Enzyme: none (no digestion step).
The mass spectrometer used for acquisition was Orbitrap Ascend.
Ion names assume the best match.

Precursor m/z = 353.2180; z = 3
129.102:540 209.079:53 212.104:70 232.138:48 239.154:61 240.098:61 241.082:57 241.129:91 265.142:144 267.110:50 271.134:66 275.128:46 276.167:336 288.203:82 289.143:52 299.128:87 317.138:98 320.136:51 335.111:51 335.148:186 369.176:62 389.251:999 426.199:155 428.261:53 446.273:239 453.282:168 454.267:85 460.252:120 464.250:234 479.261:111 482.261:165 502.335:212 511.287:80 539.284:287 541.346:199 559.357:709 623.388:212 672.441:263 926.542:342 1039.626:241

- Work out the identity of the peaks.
  288.203,y2 +RI
389.251,y3 +T
502.335,y4 +L
559.357,y5 +G
672.441,y6 +L
926.542,b8
541.346,y5-H2O
240.098,b2-H2O
241.082,b2-NH3
369.176,b3-NH3
482.261,b4-NH3
539.284,b5-NH3
428.261,int. GLTR

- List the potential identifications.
  QEKLGLTRI
Probability correct: 99%

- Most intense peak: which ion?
  At m/z 389.251 the ion is y3, which denotes the last 3 residues (TRI), charge 1+.